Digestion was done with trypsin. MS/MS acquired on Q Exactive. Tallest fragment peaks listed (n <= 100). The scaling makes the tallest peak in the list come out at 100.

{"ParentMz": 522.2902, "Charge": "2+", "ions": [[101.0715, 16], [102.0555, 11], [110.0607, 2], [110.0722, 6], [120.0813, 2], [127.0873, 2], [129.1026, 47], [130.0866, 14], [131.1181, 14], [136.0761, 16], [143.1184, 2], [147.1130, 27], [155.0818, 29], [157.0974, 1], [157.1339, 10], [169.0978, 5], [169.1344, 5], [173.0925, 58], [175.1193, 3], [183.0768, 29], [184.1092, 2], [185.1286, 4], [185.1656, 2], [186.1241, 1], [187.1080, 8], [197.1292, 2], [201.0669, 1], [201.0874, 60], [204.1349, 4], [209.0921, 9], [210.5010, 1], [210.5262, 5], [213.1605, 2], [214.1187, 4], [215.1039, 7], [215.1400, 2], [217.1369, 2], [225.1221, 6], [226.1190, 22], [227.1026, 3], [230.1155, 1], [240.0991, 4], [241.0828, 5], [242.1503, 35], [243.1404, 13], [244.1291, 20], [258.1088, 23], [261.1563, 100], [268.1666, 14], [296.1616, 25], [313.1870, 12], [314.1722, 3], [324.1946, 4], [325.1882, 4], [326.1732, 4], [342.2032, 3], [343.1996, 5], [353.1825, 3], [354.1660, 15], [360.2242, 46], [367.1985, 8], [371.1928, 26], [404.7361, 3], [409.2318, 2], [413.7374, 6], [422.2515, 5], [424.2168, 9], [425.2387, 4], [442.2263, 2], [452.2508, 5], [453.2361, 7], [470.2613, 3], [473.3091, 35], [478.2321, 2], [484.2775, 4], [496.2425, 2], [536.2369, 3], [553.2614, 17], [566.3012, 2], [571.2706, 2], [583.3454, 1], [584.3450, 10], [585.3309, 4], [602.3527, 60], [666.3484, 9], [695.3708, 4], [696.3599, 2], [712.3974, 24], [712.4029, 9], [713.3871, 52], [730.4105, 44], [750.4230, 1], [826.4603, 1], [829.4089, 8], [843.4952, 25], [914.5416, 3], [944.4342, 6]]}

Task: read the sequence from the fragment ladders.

The neutral mass of the precursor (m/z 522.2902, 2+) is 1042.566 Da.

We read the y series from the C-terminus, starting from water plus a proton (19.018):
y1 147.1130: +128.0952 = K
y2 261.1563: +114.0433 = N
y3 360.2242: +99.0679 = V
y4 473.3091: +113.0849 = L/I
y5 602.3527: +129.0436 = E
y6 730.4105: +128.0578 = Q
y7 843.4952: +113.0847 = L/I
Gap between the last y ion and the whole peptide (MH+): 200.08 = perhaps A + E, or C + P (order unknown)

From the N-terminus, the b series, with one proton (1.007) as its origin:
b2 201.0874: +200.0801 = perhaps A + E, or C + P (order unknown)
b3 314.1722: +113.0848 = L/I
b4 442.2263: +128.0541 = Q
b5 571.2706: +129.0443 = E

Combined: [200.0801]LQELVNK. These steps give only the mass of each gap. L = Leu or Ile.

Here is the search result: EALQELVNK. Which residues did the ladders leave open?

EA accounts for the 200.0801 gap (calc. 200.080).
The whole peptide comes to 1042.566 Da, against 1042.566 measured.

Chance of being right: 99%
Ion assignments: 101.0715 (imm(Q)) | 102.0555 (a1) | 129.1026 (y1-H2O) | 130.0866 (y1-NH3) | 147.1130 (y1) | 157.1339 (int. AL-CO) | 173.0925 (a2) | 183.0768 (b2-H2O) | 185.1286 (int. AL) | 185.1656 (int. LV-CO) | 186.1241 (int. VN-CO) | 201.0874 (b2) | 213.1605 (int. LV) | 214.1187 (int. VN) | 230.1155 (int. QE-CO) | 240.0991 (int. QE-H2O) | 242.1503 (int. LQ) | 244.1291 (y2-NH3) | 258.1088 (int. QE) | 261.1563 (y2) | 296.1616 (b3-H2O) | 313.1870 (int. ALQ) | 314.1722 (b3) | 324.1946 (int. ELV-H2O) | 342.2032 (int. ELV) | 343.1996 (y3-NH3) | 353.1825 (int. LQE-H2O) | 360.2242 (y3) | 371.1928 (int. LQE) | 413.7374 (y7-NH3++) | 422.2515 (y7++) | 424.2168 (b4-H2O) | 442.2263 (b4) | 470.2613 (int. QELV) | 473.3091 (y4) | 484.2775 (int. LQEL) | 553.2614 (b5-H2O) | 571.2706 (b5) | 584.3450 (y5-H2O) | 585.3309 (y5-NH3) | 602.3527 (y5) | 666.3484 (b6-H2O) | 712.3974 (y6-H2O) | 713.3871 (y6-NH3) | 730.4105 (y6) | 843.4952 (y7)